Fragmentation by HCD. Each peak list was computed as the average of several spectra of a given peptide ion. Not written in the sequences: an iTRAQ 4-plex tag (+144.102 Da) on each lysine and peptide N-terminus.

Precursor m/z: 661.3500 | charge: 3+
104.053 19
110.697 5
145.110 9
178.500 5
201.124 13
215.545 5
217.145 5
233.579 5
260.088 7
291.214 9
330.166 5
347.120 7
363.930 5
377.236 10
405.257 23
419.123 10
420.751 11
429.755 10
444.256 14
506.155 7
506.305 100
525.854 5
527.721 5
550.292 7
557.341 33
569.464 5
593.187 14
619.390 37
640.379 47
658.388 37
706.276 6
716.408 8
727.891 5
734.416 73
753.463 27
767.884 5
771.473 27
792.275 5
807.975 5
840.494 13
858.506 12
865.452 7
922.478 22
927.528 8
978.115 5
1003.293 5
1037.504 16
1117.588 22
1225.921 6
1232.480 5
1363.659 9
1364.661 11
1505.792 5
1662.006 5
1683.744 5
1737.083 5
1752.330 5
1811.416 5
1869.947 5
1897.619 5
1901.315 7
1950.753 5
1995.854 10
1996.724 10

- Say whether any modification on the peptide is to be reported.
  No modifications to list.

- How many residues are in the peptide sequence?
  16 amino acid residues.

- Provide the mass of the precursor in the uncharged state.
  Multiplying (m/z − 1.00728) by 3 gives a neutral mass of 1981.028 Da.

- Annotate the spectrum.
  291.214	y1
405.257	y2
506.305	y3
619.390	y4
734.416	y5
865.452	y6
922.478	y7
1037.504	y8
444.256	b3
557.341	b4
658.388	b5
771.473	b6
858.506	b7
1117.588	b10
1363.659	b12
716.408	y5-18
640.379	b5-18
753.463	b6-18
840.494	b7-18
927.528	b8-18
201.124	int. LS
260.088	int. SDG
330.166	int. DIT
347.120	int. SSDG
419.123	int. DGMD
104.053	imm M
145.110	tag ion
1364.661	b12 isotope

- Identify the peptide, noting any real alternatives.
  DALLTLSSDGMDITNK
Reliability: 99%

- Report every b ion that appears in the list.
  b3, b4, b5, b6, b7, b10 and b12.

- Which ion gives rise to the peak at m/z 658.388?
  The ion at m/z 658.388 is b5, corresponding to the first 5 residues (DALLT), charge 1+.

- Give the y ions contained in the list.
  y1, y2, y3, y4, y5, y6, y7 and y8.